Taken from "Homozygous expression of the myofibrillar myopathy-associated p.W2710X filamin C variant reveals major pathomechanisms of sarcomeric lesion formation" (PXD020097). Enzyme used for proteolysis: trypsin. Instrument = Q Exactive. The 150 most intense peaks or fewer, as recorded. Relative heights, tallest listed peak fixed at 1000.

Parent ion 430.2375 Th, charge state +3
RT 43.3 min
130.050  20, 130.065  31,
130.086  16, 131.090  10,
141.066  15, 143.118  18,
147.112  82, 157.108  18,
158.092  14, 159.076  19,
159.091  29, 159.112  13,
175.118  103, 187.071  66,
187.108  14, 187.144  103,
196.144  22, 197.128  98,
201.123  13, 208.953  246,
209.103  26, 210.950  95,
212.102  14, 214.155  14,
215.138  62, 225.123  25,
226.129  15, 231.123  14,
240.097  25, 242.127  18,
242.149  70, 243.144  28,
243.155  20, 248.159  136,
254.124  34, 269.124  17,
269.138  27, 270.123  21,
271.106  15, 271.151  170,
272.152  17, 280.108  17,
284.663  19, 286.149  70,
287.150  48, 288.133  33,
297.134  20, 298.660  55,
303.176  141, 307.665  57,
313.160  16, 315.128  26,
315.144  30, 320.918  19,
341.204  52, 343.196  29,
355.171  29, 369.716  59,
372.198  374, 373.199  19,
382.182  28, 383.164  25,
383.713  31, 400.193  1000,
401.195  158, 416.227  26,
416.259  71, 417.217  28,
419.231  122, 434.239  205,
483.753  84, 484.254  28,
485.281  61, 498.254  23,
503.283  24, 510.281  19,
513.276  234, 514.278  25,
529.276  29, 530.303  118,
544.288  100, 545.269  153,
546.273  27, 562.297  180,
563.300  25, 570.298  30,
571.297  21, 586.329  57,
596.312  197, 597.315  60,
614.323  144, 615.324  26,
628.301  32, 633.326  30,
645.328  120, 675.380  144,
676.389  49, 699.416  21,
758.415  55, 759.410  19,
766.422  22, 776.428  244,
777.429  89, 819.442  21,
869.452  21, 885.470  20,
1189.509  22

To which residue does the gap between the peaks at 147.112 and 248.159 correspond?
The gap amounts to 101.047; the matching residue is threonine (T) at residue mass 101.048.

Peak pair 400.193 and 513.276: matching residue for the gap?
Peak-to-peak difference 113.083; matches leucine or isoleucine (L/I), residue mass 113.084.

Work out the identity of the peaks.
130.086  y1-17
147.112  y1
159.091  imm W
187.144  int(IT-28)
197.128  int(IT-18)
214.155  int(LQ-28)
215.138  int(IT)
242.149  int(LQ)
243.155  a2
248.159  y2
254.124  b2-17
270.123  int(WT-18)
271.151  b2
272.152  b2 M+1
287.150  int(QW-28)
288.133  int(WT)
298.660  b5-18^2
307.665  b5^2
315.144  int(QW)
343.196  int(TLQ)
372.198  a3
373.199  a3 M+1
382.182  b3-18
383.164  b3-17
400.193  b3
401.195  b3 M+1
416.227  y3-18
419.231  b7-18^2
434.239  y3
485.281  a4
513.276  b4
514.278  b4 M+1
529.276  int(TLQW)
544.288  y4-18
545.269  y4-17
546.273  y4-17 M+1
562.297  y4
563.300  y4 M+1
586.329  a5
596.312  b5-18
597.315  b5-18 M+1
614.323  b5
615.324  b5 M+1
675.380  y5
676.389  y5 M+1
758.415  y6-18
776.428  y6
777.429  y6 M+1

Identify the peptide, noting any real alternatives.
RNEITLQWTK (99%)

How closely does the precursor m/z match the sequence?
Error in ppm: -2.2 (calculated m/z 430.2385).

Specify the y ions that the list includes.
y1, y2, y3, y4, y5 and y6.